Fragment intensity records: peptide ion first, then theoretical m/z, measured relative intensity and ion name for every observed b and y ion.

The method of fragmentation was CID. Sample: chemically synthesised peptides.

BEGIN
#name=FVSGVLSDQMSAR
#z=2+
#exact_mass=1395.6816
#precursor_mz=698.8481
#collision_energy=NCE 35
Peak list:
• m/z 246.156 I 3 "y2"
• m/z 247.144 I 6 "b2"
• m/z 333.188 I 11 "y3"
• m/z 334.176 I 4 "b3"
• m/z 391.198 I 10 "b4"
• m/z 454.219 I 1 "y8^2+"
• m/z 464.229 I 11 "y4"
• m/z 490.266 I 30 "b5"
• m/z 575.780 I 35 "y11^2+"
• m/z 592.287 I 12 "y5"
• m/z 603.350 I 31 "b6"
• m/z 625.314 I 2 "y12^2+"
• m/z 690.382 I 39 "b7"
• m/z 707.314 I 22 "y6"
• m/z 794.346 I 75 "y7"
• m/z 805.409 I 6 "b8"
• m/z 907.430 I 100 "y8"
• m/z 933.468 I 7 "b9"
• m/z 1006.499 I 7 "y9"
• m/z 1063.520 I 12 "y10"
• m/z 1064.508 I 14 "b10"
• m/z 1150.552 I 34 "y11"
• m/z 1151.540 I 14 "b11"
• m/z 1222.577 I 4 "b12"
END

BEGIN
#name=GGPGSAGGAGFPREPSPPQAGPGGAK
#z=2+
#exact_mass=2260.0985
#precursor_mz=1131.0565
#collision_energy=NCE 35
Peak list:
• m/z 427.194 I 1 "b6"
• m/z 429.246 I 20 "y5"
• m/z 486.267 I 28 "y6"
• m/z 557.304 I 26 "y7"
• m/z 612.274 I 2 "b9"
• m/z 669.295 I 5 "b10"
• m/z 674.852 I 2 "y14^2+"
• m/z 685.363 I 5 "y8"
• m/z 723.378 I 3 "y15^2+"
• m/z 782.416 I 13 "y9"
• m/z 788.879 I 2 "b18^2+"
• m/z 796.913 I 2 "y16^2+"
• m/z 816.363 I 8 "b11"
• m/z 825.423 I 8 "y17^2+"
• m/z 852.908 I 2 "b19^2+"
• m/z 860.942 I 19 "y18^2+"
• m/z 879.468 I 100 "y10"
• m/z 888.427 I 2 "b20^2+"
• m/z 889.453 I 18 "y19^2+"
• m/z 913.416 I 1 "b12"
• m/z 916.937 I 3 "b21^2+"
• m/z 917.963 I 18 "y20^2+"
• m/z 953.482 I 20 "y21^2+"
• m/z 965.464 I 6 "b22^2+"
• m/z 966.500 I 7 "y11"
• m/z 993.974 I 4 "b23^2+"
• m/z 996.998 I 11 "y22^2+"
• m/z 1022.485 I 12 "b24^2+"
• m/z 1025.509 I 6 "y23^2+"
• m/z 1058.004 I 32 "b25^2+"
• m/z 1063.553 I 45 "y12"
• m/z 1069.517 I 17 "b13"
• m/z 1074.035 I 63 "y24^2+"
• m/z 1102.546 I 6 "y25^2+"
• m/z 1192.596 I 6 "y13"
• m/z 1198.560 I 45 "b14"
• m/z 1295.613 I 4 "b15"
• m/z 1348.697 I 6 "y14"
• m/z 1382.645 I 73 "b16"
• m/z 1445.750 I 97 "y15"
• m/z 1479.698 I 2 "b17"
• m/z 1576.750 I 4 "b18"
• m/z 1592.818 I 8 "y16"
• m/z 1649.839 I 20 "y17"
• m/z 1704.809 I 27 "b19"
• m/z 1720.877 I 5 "y18"
• m/z 1775.846 I 37 "b20"
• m/z 1777.898 I 21 "y19"
• m/z 1832.867 I 29 "b21"
• m/z 1834.919 I 25 "y20"
• m/z 1905.957 I 3 "y21"
• m/z 1986.942 I 2 "b23"
END

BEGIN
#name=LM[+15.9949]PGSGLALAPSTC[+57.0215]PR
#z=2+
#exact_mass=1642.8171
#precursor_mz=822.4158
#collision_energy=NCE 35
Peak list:
• m/z 672.339 I 2 "b7"
• m/z 692.356 I 100 "y14^2+"
• m/z 717.335 I 28 "y6"
• m/z 743.376 I 4 "b8"
• m/z 788.372 I 14 "y7"
• m/z 856.460 I 8 "b9"
• m/z 901.456 I 7 "y8"
• m/z 927.497 I 18 "b10"
• m/z 972.493 I 6 "y9"
• m/z 1085.577 I 2 "y10"
• m/z 1142.599 I 3 "y11"
• m/z 1383.705 I 10 "y14"
END

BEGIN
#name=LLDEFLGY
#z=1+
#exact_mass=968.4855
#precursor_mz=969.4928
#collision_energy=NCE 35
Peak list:
• m/z 342.202 I 9 "b3"
• m/z 352.187 I 2 "y3"
• m/z 471.245 I 17 "b4"
• m/z 499.255 I 9 "y4"
• m/z 618.313 I 82 "b5"
• m/z 628.298 I 4 "y5"
• m/z 731.397 I 100 "b6"
• m/z 743.325 I 13 "y6"
• m/z 788.419 I 63 "b7"
END

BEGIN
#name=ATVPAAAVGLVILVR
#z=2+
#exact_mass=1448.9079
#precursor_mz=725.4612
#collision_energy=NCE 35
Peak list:
• m/z 274.187 I 4 "y2"
• m/z 387.271 I 5 "y3"
• m/z 500.355 I 9 "y4"
• m/z 511.287 I 2 "b6"
• m/z 582.325 I 2 "b7"
• m/z 589.885 I 100 "y12^2+"
• m/z 599.424 I 7 "y5"
• m/z 639.419 I 13 "y13^2+"
• m/z 681.393 I 4 "b8"
• m/z 712.508 I 6 "y6"
• m/z 769.529 I 26 "y7"
• m/z 851.499 I 1 "b10"
• m/z 868.598 I 13 "y8"
• m/z 939.635 I 10 "y9"
• m/z 950.567 I 2 "b11"
• m/z 1010.672 I 5 "y10"
• m/z 1063.651 I 2 "b12"
• m/z 1081.709 I 2 "y11"
• m/z 1176.735 I 2 "b13"
• m/z 1178.762 I 17 "y12"
END

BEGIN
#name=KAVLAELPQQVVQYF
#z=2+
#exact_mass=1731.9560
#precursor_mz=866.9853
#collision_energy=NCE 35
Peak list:
• m/z 299.208 I 2 "b3"
• m/z 329.150 I 10 "y2"
• m/z 412.292 I 5 "b4"
• m/z 457.208 I 11 "y3"
• m/z 483.329 I 8 "b5"
• m/z 539.816 I 2 "b10^2+"
• m/z 556.277 I 9 "y4"
• m/z 589.351 I 9 "b11^2+"
• m/z 612.372 I 29 "b6"
• m/z 638.885 I 9 "b12^2+"
• m/z 655.345 I 4 "y5"
• m/z 702.914 I 30 "b13^2+"
• m/z 725.456 I 89 "b7"
• m/z 783.404 I 7 "y6"
• m/z 784.446 I 100 "b14^2+"
• m/z 822.508 I 2 "b8"
• m/z 950.567 I 8 "b9"
• m/z 1008.515 I 76 "y8"
• m/z 1078.625 I 9 "b10"
• m/z 1121.599 I 24 "y9"
• m/z 1177.694 I 36 "b11"
• m/z 1250.642 I 5 "y10"
• m/z 1276.762 I 58 "b12"
• m/z 1321.679 I 5 "y11"
• m/z 1404.821 I 20 "b13"
• m/z 1434.763 I 5 "y12"
• m/z 1533.831 I 1 "y13"
END

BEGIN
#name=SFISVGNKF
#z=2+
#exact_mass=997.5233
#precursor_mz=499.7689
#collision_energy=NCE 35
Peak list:
• m/z 166.086 I 24 "y1"
• m/z 233.126 I 5 "y4^2+"
• m/z 235.108 I 56 "b2"
• m/z 282.661 I 2 "y5^2+"
• m/z 294.181 I 8 "y2"
• m/z 348.192 I 32 "b3"
• m/z 382.719 I 18 "y7^2+"
• m/z 408.224 I 17 "y3"
• m/z 417.229 I 26 "b8^2+"
• m/z 435.224 I 15 "b4"
• m/z 456.253 I 4 "y8^2+"
• m/z 465.246 I 78 "y4"
• m/z 534.292 I 13 "b5"
• m/z 564.314 I 25 "y5"
• m/z 591.314 I 4 "b6"
• m/z 651.346 I 100 "y6"
• m/z 705.357 I 5 "b7"
• m/z 764.430 I 76 "y7"
• m/z 833.452 I 42 "b8"
END

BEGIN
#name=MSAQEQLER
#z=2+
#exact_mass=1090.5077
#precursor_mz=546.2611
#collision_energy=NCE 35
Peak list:
• m/z 175.119 I 19 "y1"
• m/z 219.080 I 32 "b2"
• m/z 273.156 I 3 "y4^2+"
• m/z 290.117 I 15 "b3"
• m/z 304.162 I 48 "y2"
• m/z 337.677 I 1 "y5^2+"
• m/z 401.706 I 19 "y6^2+"
• m/z 417.246 I 61 "y3"
• m/z 418.175 I 40 "b4"
• m/z 437.225 I 77 "y7^2+"
• m/z 480.741 I 39 "y8^2+"
• m/z 674.347 I 98 "y5"
• m/z 675.277 I 48 "b6"
• m/z 788.361 I 21 "b7"
• m/z 802.405 I 62 "y6"
• m/z 873.442 I 100 "y7"
• m/z 917.403 I 23 "b8"
• m/z 960.474 I 64 "y8"
END

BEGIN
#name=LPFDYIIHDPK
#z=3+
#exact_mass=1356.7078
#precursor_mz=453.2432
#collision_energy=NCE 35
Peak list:
• m/z 244.166 I 21 "y2"
• m/z 557.782 I 100 "b9^2+"
• m/z 574.293 I 2 "y9^2+"
• m/z 622.819 I 2 "y10^2+"
END

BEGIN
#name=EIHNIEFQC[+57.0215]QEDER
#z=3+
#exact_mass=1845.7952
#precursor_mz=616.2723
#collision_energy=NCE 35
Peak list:
• m/z 175.119 I 2 "y1"
• m/z 274.619 I 2 "y4^2+"
• m/z 304.162 I 14 "y2"
• m/z 338.648 I 3 "y5^2+"
• m/z 368.685 I 3 "b6^2+"
• m/z 380.193 I 1 "b3"
• m/z 419.188 I 48 "y3"
• m/z 442.219 I 13 "b7^2+"
• m/z 482.693 I 26 "y7^2+"
• m/z 494.236 I 5 "b4"
• m/z 506.248 I 33 "b8^2+"
• m/z 548.231 I 32 "y4"
• m/z 556.227 I 43 "y8^2+"
• m/z 586.264 I 30 "b9^2+"
• m/z 607.320 I 100 "b5"
• m/z 650.293 I 14 "b10^2+"
• m/z 676.290 I 30 "y5"
• m/z 677.291 I 5 "y10^2+"
• m/z 714.814 I 23 "b11^2+"
• m/z 734.312 I 4 "y11^2+"
• m/z 736.362 I 31 "b6"
• m/z 772.328 I 13 "b12^2+"
• m/z 802.842 I 9 "y12^2+"
• m/z 836.320 I 58 "y6"
• m/z 859.384 I 6 "y13^2+"
• m/z 883.431 I 13 "b7"
• m/z 964.379 I 10 "y7"
• m/z 1011.489 I 14 "b8"
• m/z 1171.520 I 3 "b9"
END